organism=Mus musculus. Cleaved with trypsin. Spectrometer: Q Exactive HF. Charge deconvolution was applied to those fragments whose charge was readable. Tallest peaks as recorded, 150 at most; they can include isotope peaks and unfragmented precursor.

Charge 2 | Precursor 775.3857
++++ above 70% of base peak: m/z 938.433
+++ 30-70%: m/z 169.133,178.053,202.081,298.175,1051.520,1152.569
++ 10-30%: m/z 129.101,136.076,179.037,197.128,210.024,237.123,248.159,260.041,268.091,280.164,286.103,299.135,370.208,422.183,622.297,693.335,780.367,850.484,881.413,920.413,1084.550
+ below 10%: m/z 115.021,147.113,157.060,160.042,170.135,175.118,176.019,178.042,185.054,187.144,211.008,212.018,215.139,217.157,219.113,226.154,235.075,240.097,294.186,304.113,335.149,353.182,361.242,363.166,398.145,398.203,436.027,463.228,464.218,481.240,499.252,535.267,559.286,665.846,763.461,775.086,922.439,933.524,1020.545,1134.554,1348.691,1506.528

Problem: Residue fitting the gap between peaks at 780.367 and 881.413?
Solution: The gap is 101.046, which matches threonine (T), residue mass 101.048.

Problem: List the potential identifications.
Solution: SNPVTLGTSASISC(cam)R
ID confidence: 0.99

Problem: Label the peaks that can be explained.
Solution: {"169.133": "internal PV-CO", "170.135": "internal PV-CO 13C", "175.118": "y1", "185.054": "b2-NH3", "187.144": "internal TL-CO", "197.128": "internal PV", "202.081": "b2", "215.139": "internal TL", "280.164": "internal PVT-H2O", "298.175": "internal PVT", "299.135": "b3", "335.149": "y2", "370.208": "a4", "398.203": "b4", "422.183": "y3", "481.240": "b5-H2O", "499.252": "b5", "535.267": "y4", "622.297": "y5", "665.846": "y13-H2O^2+", "693.335": "y6", "780.367": "y7", "881.413": "y8", "938.433": "y9", "1051.520": "y10", "1134.554": "y11-H2O", "1152.569": "y11", "1348.691": "y13"}

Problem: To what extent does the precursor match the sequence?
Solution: The computed m/z is 775.3856; the error is therefore +0.2 ppm.

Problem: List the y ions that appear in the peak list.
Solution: y1, y2, y3, y4, y5, y6, y7, y8, y9, y10, y11 and y13.

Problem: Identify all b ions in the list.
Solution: b2, b3, b4 and b5.

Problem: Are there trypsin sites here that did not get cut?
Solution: No site was missed.